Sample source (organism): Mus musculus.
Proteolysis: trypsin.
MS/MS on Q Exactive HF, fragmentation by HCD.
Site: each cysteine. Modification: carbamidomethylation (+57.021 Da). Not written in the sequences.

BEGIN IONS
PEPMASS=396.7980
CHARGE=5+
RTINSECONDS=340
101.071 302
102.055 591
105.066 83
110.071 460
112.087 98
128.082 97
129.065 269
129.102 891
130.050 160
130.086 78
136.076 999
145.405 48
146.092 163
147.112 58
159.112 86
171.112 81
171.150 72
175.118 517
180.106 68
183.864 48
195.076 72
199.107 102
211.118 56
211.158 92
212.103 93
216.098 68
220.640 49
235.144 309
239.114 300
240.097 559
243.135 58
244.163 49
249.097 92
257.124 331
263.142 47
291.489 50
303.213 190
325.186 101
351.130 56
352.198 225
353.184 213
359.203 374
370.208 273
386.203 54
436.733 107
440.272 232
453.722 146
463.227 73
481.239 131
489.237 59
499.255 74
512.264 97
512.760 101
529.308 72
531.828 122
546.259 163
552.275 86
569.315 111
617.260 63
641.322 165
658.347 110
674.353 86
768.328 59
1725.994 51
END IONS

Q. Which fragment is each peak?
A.
- 175.12: y1
- 303.21: y2
- 440.27: y3
- 220.64: y3++
- 569.32: y4
- 257.12: b2
- 370.21: b3
- 499.26: b4
- 239.11: b2-H2O
- 240.10: b2-NH3
- 352.20: b3-H2O
- 353.18: b3-NH3
- 481.24: b4-H2O
- 101.07: a1
- 102.06: E immonium
- 110.07: H immonium
- 112.09: R-NH3 immonium

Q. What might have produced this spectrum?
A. QQLEQQQRENEEHKR 99%

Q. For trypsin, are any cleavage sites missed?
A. The sequence shows 2: after R8 and K14.